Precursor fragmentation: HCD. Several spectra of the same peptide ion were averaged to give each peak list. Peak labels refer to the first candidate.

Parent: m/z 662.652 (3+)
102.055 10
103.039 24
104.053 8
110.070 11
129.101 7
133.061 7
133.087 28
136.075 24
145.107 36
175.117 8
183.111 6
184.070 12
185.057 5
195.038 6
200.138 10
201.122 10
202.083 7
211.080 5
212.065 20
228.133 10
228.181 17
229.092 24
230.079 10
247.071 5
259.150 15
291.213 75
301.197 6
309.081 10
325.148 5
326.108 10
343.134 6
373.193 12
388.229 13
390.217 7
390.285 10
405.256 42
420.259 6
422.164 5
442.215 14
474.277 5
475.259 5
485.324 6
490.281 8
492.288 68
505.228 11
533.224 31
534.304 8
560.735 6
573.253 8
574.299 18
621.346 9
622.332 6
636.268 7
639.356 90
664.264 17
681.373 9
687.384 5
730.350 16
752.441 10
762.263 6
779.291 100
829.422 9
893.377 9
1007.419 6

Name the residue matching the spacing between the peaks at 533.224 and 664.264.
Taking the difference yields 131.040, in agreement with methionine (M), residue mass 131.040.

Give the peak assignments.
- y1 +K(+144.10), 291.213
- y2 +N, 405.256
- y3 +S, 492.288
- y4 +F, 639.356
- y5 +I, 752.441
- b1 +(+144.10)-N, 259.150
- b2 +N, 373.193
- b3 +C(+57.02), 533.224
- b4 +M, 664.264
- b5 +D, 779.291
- y2-17, 388.229
- y3-18, 474.277
- y3-17, 475.259
- y4-18, 621.346
- y4-17, 622.332
- b5-17, 762.263
- a3, 505.228
- a4, 636.268
- internal-SN-18, 184.070
- internal-IN-28, 200.138
- internal-SN, 202.083
- internal-IN, 228.133
- internal-NN, 229.092
- internal-MD, 247.071
- internal-NNN, 343.134
- M immonium, 104.053
- tag ion, 145.107

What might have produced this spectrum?
(+144.10)-NNC(+57.02)MDINNNIFSNK(+144.10)
Confidence: 0.99

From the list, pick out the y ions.
y1, y2, y3, y4 and y5.

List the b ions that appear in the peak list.
b1, b2, b3, b4 and b5.

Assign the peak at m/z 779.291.
The peak at m/z 779.291 belongs to b5, i.e. the first 5 residues (NNCMD), charge 1+.